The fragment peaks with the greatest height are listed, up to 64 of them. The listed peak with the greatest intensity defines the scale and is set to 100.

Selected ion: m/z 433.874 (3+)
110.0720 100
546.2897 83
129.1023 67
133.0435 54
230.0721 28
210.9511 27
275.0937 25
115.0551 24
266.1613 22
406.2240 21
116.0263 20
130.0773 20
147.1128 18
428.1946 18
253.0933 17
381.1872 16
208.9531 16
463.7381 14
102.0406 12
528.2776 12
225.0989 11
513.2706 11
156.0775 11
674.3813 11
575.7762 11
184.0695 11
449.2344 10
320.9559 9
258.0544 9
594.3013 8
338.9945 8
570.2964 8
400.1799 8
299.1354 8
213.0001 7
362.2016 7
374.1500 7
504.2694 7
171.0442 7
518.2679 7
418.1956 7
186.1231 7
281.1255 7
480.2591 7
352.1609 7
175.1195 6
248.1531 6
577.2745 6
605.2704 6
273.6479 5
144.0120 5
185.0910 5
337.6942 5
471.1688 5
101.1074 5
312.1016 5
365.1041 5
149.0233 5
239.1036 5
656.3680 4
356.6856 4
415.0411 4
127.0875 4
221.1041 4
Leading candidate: C[Carbamidomethyl]NVDHKPSNTK
Confidence: very strong, 99%
Other contenders: none in contention
Mods: carbamidomethylation on C1
Molecular formula: C52H86N18O19S
Theoretical neutral mass: 1298.6037 Da
Matched intensity: 64%
Bond coverage: 9 of 10
Precursor neutral mass: 1298.600 Da
Termini: one end was not made by the enzyme
Residues whose order the peaks leave open: N9-T10
Fragment annotation:
mz,ion
101.11,Imm-K
110.07,Imm-H
129.10,y1-H2O
133.04,a1
147.11,y1
185.09,int PS
225.10,int DH-CO
253.09,int DH
258.05,b2-NH3
266.16,int HK
273.65,y5++
281.13,int PSN-H2O
299.14,int PSN
337.69,y6++
352.16,int VDH
362.20,y3
374.15,b3
381.19,int DHK
400.18,int PSNT
406.22,y7++
428.19,precursor-NH3+++
449.23,y4
463.74,y8++
471.17,b4-H2O
480.26,int VDHK
504.27,y9-H2O++
513.27,y9++
528.28,y5-H2O
546.29,y5
570.30,y10++
656.37,y6-H2O
674.38,y6

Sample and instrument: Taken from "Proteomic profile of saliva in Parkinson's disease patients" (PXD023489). The sample under study is from Homo sapiens. Conditions of this sample: material: saliva. Proteins were cut into peptides with trypsin. These spectra were measured on Q Exactive.